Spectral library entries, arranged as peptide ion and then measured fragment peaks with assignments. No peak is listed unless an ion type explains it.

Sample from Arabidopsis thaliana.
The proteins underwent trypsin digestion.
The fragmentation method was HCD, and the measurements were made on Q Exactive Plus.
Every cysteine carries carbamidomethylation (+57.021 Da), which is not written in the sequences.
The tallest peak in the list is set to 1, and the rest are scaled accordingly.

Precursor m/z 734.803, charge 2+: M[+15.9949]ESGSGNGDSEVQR
175.1189[0.52] = y1, 213.0881[0.24] = b2-CH4SO, 249.0904[0.60] = a2, 259.0748[0.53] = b2-H2O, 277.0862[1.00] = b2, 300.1199[0.21] = b3-CH4SO, 303.1776[0.24] = y2, 402.2445[0.45] = y3, 618.3165[0.87] = y5, 790.3668[0.73] = y7
904.4046[0.35] = y8, 944.3928[0.20] = y9-NH3, 961.4315[0.71] = y9, 1048.4506[0.34] = y10, 1105.4761[0.52] = y11, 1192.5032[0.76] = y12
Match confidence: firm